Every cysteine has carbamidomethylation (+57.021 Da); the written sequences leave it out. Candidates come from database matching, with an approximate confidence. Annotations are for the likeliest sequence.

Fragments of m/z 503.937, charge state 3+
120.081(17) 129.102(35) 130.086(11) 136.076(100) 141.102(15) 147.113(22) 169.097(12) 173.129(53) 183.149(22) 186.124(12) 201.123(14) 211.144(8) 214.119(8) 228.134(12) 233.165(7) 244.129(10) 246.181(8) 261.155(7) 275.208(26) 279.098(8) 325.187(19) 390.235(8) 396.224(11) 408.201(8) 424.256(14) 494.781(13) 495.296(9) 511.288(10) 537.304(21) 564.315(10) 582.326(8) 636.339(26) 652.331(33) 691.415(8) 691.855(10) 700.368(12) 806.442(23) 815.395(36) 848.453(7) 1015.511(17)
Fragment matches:
ion	m/z
y1+ +K	147.11
y2+ +K	275.21
y3+ +D	390.24
y4+ +F	537.30
y5+ +D	652.33
y6+ +Y	815.40
y6++	408.20
y8+ +SI	1015.51
b2+ +AP	169.10
b4+ +IN	396.22
b5+ +V	495.30
b6+ +S	582.33
y1-H2O+	129.10
y1-NH3+	130.09
b6-H2O+	564.32
a2+	141.10
int(SI-CO)	173.13
int(PI-CO)	183.15
int(NV-CO)	186.12
int(SI)	201.12
int(PI)	211.14
int(NV)	214.12
int(IN)	228.13
int(DK)	244.13
int(YD)	279.10
int(PIN)	325.19
int(PINV)	424.26
int(PINVS)	511.29
Imm-F	120.08
Imm-Y	136.08
Peptide: APINVSIYDFDKK, probability 99%
Monoisotopic mass: 1508.7875 Da | Matched intensity: 83% | Bonds covered: 10 of 12 | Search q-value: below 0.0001 | Species: Sulfurospirillum multivorans | Residues the ladder does not order: A1-P2, I3-N4

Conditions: The study's record names Sulfurospirillum multivorans and Sulfurospirillum cavolei NBRC 109482. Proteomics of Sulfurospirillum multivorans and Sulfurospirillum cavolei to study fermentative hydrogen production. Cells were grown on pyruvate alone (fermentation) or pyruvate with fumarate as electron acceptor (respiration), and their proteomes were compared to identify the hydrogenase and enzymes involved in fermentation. Sample details: material: cells; extract: crude extract, short SDS gel cleanup. Enzyme: trypsin. Mass spectrometer Orbitrap Fusion, fragmentation HCD.